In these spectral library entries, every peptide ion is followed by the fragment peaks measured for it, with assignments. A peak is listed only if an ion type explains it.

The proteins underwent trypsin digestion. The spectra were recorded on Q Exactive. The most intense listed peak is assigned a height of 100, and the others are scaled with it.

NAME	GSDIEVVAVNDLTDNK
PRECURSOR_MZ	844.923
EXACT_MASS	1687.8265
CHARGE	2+
201.1219	16 = int. DI-CO
229.1169	4 = int. DI
242.0757	20 = b3-H2O
243.1317	9 = int. IE
260.0860	31 = b3
261.1544	17 = y2
345.1754	23 = a4
359.1547	4 = y3-NH3
373.1686	10 = b4
376.1805	4 = y3
477.2289	25 = y4
502.2119	20 = b5
573.2862	4 = y5-NH3
583.2689	8 = b6-H2O
590.3120	12 = y5
601.2787	29 = b6
819.3795	40 = y7
918.4481	50 = y8
989.4837	100 = y9
1088.5527	96 = y10
1187.6229	42 = y11
1316.6582	29 = y12
Est. probability: 99%